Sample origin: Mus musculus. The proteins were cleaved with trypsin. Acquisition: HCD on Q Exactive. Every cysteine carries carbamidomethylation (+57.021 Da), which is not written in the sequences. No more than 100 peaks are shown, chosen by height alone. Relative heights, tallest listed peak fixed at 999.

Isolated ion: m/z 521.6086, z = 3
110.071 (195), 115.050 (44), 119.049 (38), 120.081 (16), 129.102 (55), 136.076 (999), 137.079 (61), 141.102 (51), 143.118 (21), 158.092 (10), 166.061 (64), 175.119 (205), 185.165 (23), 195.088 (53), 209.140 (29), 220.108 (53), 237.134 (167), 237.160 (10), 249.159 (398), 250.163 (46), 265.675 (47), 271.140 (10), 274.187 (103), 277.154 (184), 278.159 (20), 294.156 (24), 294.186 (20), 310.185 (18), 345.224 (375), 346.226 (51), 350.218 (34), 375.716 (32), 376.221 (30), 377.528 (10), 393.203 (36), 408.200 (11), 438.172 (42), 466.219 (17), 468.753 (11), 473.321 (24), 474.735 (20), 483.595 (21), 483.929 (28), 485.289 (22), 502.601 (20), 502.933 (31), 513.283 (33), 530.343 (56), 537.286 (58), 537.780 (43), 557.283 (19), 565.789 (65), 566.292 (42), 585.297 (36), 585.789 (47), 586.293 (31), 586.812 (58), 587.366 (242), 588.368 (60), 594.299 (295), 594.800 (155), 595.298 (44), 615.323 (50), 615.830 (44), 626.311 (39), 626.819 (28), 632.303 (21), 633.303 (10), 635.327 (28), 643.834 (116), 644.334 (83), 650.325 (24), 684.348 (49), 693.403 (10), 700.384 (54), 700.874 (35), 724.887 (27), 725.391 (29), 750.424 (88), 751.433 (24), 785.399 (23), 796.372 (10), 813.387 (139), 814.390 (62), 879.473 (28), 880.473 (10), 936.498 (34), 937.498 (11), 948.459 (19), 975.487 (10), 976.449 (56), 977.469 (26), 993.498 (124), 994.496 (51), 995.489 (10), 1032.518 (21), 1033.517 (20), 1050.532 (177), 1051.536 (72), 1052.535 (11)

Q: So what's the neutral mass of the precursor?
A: First m/z − 1.00728, then × 3: 1561.804 Da.

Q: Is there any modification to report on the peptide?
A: Yes, report a diglycine remnant of ubiquitin on K9.

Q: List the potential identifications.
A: YLVHGNEYK(gg)AVR
Est. probability: 99%

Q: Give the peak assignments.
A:
H immonium 110.071
Y immonium 136.076
Y immonium M+1 137.079
y(1)-17 158.092
y(1) 175.119
int. HG 195.088
int. VH-28 209.140
int. VH 237.134
a(2) 249.159
a(2) M+1 250.163
y(2) 274.187
b(2) 277.154
b(2) M+1 278.159
int. VHG 294.156
y(4)(2+) 294.186
y(3) 345.224
y(3) M+1 346.226
int. LVH 350.218
y(5)(2+) 375.716
y(5)(2+) M+1 376.221
int. VHGN 408.200
int. HGNE 438.172
a(4) 485.289
b(4) 513.283
y(9)-18(2+) 585.297
y(9)-17(2+) 585.789
y(9)-17(2+) M+1 586.293
y(4) 587.366
y(4) M+1 588.368
y(9)(2+) 594.299
y(9)(2+) M+1 594.800
y(9)(2+) M+2 595.298
y(10)-17(2+) 635.327
y(10)(2+) 643.834
y(10)(2+) M+1 644.334
b(6) 684.348
y(5) 750.424
y(5) M+1 751.433
a(7) 785.399
b(7) 813.387
b(7) M+1 814.390
y(6) 879.473
y(6) M+1 880.473
a(8) 948.459
b(8) 976.449
y(8)-18 1032.518
y(8)-18 M+1 1033.517
y(8) 1050.532
y(8) M+1 1051.536
y(8) M+2 1052.535

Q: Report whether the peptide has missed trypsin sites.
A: No, none.

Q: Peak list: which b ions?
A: b2, b4, b6, b7 and b8.